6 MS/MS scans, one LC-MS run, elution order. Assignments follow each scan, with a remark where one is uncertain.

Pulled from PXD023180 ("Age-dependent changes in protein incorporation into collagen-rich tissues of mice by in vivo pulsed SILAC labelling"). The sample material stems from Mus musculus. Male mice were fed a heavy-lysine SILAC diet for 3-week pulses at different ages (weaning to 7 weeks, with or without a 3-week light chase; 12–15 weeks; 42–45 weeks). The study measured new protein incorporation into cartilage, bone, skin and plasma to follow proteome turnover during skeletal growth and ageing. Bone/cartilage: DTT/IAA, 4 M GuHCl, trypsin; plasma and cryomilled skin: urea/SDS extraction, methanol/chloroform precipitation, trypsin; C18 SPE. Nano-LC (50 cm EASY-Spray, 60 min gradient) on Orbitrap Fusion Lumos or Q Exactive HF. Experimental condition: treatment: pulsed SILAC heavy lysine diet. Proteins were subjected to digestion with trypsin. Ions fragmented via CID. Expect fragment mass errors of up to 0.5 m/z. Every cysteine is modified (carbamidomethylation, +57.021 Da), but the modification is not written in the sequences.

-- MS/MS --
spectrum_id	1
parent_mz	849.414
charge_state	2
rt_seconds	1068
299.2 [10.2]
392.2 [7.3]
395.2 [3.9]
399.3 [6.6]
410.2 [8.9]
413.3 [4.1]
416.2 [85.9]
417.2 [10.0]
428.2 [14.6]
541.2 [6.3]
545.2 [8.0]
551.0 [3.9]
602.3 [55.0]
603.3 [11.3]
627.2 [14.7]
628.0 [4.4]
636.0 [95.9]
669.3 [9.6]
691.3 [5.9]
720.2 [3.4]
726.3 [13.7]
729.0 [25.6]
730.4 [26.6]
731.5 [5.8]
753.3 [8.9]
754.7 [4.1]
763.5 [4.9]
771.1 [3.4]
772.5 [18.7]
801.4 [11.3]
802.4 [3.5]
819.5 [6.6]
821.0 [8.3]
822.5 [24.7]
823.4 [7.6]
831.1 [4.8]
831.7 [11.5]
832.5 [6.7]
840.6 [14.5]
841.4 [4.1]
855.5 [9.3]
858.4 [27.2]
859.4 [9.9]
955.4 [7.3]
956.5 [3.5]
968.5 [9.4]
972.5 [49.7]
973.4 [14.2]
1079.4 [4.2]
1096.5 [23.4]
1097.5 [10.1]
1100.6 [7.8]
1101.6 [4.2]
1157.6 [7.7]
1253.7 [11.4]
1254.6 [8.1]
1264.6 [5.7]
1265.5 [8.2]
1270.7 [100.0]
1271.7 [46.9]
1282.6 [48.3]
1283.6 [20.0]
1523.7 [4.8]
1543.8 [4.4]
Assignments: -
Match: unassigned

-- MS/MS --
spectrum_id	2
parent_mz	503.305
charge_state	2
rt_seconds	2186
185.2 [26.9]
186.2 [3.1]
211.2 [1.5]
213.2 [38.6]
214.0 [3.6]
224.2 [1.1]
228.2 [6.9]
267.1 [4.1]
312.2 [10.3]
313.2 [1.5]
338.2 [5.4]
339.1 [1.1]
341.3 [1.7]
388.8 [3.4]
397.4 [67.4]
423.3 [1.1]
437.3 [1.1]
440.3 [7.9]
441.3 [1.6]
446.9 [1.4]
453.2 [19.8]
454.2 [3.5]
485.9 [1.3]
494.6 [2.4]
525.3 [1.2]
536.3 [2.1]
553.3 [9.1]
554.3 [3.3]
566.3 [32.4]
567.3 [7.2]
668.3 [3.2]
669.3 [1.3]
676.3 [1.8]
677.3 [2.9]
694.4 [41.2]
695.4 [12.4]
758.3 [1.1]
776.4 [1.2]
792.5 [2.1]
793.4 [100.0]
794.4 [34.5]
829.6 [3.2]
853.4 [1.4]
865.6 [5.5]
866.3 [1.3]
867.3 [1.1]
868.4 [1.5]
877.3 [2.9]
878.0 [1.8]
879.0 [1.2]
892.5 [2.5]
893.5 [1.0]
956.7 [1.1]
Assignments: -
Match: no reliable match

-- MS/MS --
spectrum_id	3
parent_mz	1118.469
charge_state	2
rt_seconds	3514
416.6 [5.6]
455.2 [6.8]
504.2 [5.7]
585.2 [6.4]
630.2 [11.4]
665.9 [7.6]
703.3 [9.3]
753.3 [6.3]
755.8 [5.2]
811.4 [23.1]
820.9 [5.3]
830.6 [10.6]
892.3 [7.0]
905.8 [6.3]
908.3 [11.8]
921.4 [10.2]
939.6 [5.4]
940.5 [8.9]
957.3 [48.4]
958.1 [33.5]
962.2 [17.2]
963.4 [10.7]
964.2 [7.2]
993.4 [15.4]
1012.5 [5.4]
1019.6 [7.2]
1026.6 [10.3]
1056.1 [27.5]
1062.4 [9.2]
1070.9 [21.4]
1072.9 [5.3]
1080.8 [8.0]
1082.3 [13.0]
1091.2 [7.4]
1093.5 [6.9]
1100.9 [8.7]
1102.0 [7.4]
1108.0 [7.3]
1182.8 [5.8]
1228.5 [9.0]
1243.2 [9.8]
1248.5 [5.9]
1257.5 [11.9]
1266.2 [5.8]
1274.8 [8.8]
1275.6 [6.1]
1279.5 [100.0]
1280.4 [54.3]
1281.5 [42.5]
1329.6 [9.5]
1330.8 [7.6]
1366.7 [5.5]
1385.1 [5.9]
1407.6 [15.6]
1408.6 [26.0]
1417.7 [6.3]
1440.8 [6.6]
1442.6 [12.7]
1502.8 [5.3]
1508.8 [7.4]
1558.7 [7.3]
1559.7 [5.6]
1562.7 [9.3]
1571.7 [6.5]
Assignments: {"y9+": 962.2, "y12+ +PGY": 1279.5, "y13+ +Q": 1407.6, "b8+": 957.3, "b11+ +PGY": 1274.8, "b7-H2O+": 811.4, "b8-H2O+": 939.6, "b8-NH3+": 940.5, "b10-H2O+": 1093.5, "b11-NH3+": 1257.5, "a9+": 1026.6, "b8+ M+1": 958.1, "y9+ M+1": 963.4, "b11+ M+1": 1275.6, "y12+ M+1": 1280.4}
Match: SIQSSYYQPGYSSGFCGSNF (90%)
PTMs: only the fixed ones
Formula: C99H134N24O34S
Matched intensity: 44%
Backbone bonds with an ion: 3 of 19
Source protein: Keratin-associated protein 15-1 (Krtap15-1, Q9QZU5)

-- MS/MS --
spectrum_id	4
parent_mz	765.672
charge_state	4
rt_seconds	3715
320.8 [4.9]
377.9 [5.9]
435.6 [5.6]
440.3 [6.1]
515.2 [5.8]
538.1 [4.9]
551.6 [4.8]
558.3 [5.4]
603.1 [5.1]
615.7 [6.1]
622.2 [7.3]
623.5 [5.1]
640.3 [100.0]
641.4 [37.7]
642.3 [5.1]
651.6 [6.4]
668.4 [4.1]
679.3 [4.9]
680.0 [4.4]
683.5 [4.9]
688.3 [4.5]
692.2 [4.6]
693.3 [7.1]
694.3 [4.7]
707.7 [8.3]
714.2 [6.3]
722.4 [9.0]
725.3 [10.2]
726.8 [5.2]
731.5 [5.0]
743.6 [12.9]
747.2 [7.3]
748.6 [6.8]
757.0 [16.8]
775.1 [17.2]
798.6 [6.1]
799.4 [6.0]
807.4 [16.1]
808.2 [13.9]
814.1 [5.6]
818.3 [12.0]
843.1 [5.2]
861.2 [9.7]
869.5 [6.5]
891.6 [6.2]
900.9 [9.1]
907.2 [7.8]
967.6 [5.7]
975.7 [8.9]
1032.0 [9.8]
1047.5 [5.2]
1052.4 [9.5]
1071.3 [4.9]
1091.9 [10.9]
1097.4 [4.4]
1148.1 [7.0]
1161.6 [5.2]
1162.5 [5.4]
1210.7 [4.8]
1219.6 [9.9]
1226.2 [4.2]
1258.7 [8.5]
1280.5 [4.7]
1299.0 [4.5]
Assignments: -
Match: no peptide assigned

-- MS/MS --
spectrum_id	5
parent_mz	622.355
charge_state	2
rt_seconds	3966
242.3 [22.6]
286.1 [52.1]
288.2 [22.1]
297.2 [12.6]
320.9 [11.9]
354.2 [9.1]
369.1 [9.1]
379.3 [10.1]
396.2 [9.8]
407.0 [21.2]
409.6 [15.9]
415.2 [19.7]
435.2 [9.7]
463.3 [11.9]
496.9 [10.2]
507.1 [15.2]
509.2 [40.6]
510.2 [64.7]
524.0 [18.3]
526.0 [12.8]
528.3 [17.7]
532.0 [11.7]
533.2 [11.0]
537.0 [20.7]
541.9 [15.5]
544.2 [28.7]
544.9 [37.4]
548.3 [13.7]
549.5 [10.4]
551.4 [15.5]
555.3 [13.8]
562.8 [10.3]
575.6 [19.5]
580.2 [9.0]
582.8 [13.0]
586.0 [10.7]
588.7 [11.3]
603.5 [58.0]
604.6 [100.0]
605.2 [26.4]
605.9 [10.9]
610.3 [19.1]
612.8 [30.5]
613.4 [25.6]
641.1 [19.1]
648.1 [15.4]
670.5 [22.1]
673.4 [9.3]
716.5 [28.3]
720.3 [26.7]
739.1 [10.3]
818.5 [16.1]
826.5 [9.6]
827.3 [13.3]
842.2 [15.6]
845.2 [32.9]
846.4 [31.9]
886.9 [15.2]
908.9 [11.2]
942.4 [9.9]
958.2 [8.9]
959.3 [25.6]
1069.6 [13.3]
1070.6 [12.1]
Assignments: {"y2+ +LR": 288.2, "y4+ +WE": 603.5, "y5+ +L": 716.5, "y6+ +E": 845.2, "b3+ +TAL": 286.1, "b5+ +LE": 528.3, "b9+": 1069.6, "b5-H2O+": 510.2, "b7+ or y6-H2O+": 827.3, "precursor-H2O++": 613.4}
Match: TALLELWELR (90%)
PTMs: none
Formula: C58H94N14O16
Matched intensity: 25%
Backbone bonds with an ion: 6 of 9
Source protein: Spectrin alpha chain, non-erythrocytic 1 (Sptan1, P16546)

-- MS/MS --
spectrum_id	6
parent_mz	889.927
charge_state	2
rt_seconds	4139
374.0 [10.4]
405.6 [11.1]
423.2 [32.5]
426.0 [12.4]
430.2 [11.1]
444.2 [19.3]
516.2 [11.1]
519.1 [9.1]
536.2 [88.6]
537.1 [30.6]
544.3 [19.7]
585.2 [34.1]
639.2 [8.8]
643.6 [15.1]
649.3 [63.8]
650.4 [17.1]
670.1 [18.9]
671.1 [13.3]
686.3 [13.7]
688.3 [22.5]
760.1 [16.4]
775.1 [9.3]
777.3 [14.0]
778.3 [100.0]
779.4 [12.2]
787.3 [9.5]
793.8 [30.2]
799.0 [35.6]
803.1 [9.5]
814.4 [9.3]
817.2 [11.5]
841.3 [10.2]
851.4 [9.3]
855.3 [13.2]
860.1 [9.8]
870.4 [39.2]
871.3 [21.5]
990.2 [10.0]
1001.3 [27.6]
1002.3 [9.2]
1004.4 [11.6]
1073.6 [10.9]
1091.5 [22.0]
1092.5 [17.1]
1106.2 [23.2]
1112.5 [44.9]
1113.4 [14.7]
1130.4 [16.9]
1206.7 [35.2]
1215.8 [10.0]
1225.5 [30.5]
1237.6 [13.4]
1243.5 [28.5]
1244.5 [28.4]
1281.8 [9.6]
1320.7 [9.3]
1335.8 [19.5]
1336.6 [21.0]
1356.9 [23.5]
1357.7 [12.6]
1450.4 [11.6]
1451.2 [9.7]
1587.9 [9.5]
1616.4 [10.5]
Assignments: -
Match: no confident match